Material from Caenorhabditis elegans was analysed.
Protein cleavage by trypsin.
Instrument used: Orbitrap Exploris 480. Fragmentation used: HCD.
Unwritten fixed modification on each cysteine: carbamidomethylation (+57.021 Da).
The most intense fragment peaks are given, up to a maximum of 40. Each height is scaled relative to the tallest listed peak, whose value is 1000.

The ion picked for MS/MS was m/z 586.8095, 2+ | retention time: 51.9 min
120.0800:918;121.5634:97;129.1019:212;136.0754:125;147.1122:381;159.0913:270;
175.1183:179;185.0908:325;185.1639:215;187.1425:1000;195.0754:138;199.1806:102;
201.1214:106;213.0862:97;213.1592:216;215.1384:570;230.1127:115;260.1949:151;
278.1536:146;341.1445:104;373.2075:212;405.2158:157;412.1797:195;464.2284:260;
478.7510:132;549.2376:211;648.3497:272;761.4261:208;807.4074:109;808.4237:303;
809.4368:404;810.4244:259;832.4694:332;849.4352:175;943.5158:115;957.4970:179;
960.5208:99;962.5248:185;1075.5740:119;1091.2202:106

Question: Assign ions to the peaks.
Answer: {"147.11": "y1 +K", "278.15": "y2 +M", "464.23": "y3 +W", "648.35": "y5 +AL", "761.43": "y6 +L", "832.47": "y7 +A", "960.52": "y8 +Q", "213.09": "b2 +DP", "341.14": "b3 +Q", "412.18": "b4 +A", "129.10": "y1-H2O", "943.52": "y8-NH3", "195.08": "b2-H2O", "185.09": "a2", "159.09": "W immonium"}

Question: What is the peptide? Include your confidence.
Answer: {"DPQALALWMK": 0.99}

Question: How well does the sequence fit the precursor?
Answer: The calculated m/z equals 586.8103; accordingly, the error equals -1.3 ppm.

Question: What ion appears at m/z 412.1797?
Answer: The ion b4 gives the peak at m/z 412.1797; it corresponds to the first 4 residues (DPQA), charge 1+.

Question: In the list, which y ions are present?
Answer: y1, y2, y3, y5, y6, y7 and y8.